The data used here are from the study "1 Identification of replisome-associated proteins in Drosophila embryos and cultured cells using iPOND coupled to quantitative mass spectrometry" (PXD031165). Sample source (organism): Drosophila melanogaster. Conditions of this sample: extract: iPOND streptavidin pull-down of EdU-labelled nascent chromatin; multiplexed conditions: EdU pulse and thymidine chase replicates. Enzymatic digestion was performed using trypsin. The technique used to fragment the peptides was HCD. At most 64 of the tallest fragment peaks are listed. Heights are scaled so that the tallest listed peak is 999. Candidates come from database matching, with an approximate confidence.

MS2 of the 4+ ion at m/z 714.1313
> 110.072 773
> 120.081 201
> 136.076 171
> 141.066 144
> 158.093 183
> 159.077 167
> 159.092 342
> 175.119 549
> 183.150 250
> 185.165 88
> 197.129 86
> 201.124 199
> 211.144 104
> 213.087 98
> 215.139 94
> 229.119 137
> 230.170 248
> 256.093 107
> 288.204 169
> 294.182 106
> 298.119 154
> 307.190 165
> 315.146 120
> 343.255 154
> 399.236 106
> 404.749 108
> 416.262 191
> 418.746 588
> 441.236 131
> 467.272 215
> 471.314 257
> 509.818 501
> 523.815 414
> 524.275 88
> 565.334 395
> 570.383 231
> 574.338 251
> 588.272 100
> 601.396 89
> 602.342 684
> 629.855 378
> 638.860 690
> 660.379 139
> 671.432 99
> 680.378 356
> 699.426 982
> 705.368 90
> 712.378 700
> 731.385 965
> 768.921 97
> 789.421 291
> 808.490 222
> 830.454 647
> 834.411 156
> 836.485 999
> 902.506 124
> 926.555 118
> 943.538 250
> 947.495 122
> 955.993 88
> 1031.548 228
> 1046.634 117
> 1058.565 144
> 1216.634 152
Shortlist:
  [TMT6plex]-LQVEHPITEM[Oxidation]ITGTDLVEWQIR (near certain)
Formula: C124[13C]4H206N31[15N]O39S
Intensity explained: 79%
Cleavages seen: 20 of 21
Precursor neutral mass: 2852.496 Da
Residues the ladder does not order: G13-T14
Annotated peaks: y1 at 175.119, y2 at 288.204, y3 at 416.262, y4 at 602.342, y5 at 731.385, y6 at 830.454, y7 at 943.538, y8 at 1058.565, y10 at 1216.634, b1 at 343.255, b2 at 471.314, b3 at 570.383, b4 at 699.426, b5 at 836.485, b5^2+ at 418.746, b6^2+ at 467.272, b7^2+ at 523.815, b8^2+ at 574.338, b9^2+ at 638.860, b10^2+ at 712.378, b11^2+ at 768.921, b15^2+ at 955.993, y1-NH3 at 158.093, y3-NH3 at 399.236, b8-H2O^2+ at 565.334, b9-H2O^2+ at 629.855, a4 at 671.432, a5 at 808.490, internal TG-H2O at 141.066, internal TG at 159.077, internal PI-CO at 183.150, internal IT-H2O at 197.129, internal VE-CO at 201.124, internal PI at 211.144, internal IT at 215.139, internal VE at 229.119, internal WQ at 315.146, internal PITE at 441.236, internal PITEM[Oxidation] at 588.272, imm H at 110.072, imm W at 159.092, tag ion at 230.170